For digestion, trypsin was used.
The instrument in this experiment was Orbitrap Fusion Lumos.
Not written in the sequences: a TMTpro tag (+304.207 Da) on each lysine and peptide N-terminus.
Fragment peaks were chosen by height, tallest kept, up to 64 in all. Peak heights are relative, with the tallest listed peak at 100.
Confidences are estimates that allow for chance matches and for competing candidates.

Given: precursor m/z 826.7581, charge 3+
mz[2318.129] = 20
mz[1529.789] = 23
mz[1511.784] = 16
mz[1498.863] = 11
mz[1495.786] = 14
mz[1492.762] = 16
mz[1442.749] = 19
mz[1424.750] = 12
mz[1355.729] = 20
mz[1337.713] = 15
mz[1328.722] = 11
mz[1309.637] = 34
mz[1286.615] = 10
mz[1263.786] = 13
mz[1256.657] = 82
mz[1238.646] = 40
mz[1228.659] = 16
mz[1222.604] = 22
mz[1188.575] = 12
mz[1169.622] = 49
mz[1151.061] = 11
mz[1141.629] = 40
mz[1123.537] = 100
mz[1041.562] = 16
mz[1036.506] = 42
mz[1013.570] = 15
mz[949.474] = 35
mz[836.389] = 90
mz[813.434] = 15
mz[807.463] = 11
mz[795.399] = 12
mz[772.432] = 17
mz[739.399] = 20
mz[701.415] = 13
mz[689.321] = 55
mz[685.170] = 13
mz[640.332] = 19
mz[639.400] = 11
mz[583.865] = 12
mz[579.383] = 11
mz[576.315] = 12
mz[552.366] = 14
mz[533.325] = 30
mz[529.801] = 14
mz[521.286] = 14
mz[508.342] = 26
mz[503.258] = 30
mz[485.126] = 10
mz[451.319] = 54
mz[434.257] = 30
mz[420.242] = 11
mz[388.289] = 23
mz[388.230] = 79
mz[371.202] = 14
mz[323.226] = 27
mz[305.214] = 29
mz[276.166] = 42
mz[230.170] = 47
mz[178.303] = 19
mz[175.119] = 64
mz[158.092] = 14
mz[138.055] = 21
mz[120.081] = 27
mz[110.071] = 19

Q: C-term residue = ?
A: Arginine (R)

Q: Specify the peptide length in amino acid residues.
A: A total of 20 residues.

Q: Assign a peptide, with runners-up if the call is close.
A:
1. RATSSFSQSVSSLFGEDNVR (prob. 99%)

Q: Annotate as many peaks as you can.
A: 120.081 = imm F, 158.092 = y1-NH3, 175.119 = y1, 305.214 = cleaved tag, 371.202 = y3-NH3, 388.230 = y3, 503.258 = y4, 521.286 = b7^2, 576.315 = b8-H2O^2, 689.321 = y6, 807.463 = b5, 813.434 = b13-NH3^2, 836.389 = y7, 949.474 = y8, 1013.570 = a7, 1036.506 = y9, 1041.562 = b7, 1123.537 = y10, 1141.629 = a8, 1169.622 = b8, 1222.604 = y11, 1228.659 = a9, 1238.646 = b9-H2O, 1256.657 = b9, 1309.637 = y12, 1337.713 = b10-H2O, 1355.729 = b10, 1424.750 = b11-H2O, 1442.749 = b11, 1511.784 = b12-H2O, 1529.789 = b12

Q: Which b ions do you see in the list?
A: b5, b7, b8, b9, b10, b11 and b12.

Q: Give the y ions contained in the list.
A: y1, y3, y4, y6, y7, y8, y9, y10, y11 and y12.

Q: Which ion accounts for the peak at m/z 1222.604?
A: mz=1222.604; ion=y11; description=the last 11 residues (VSSLFGEDNVR), charge 1+

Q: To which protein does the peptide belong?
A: BRI3-binding protein (Bri3bp, Q8BXV2), residues 54 to 73.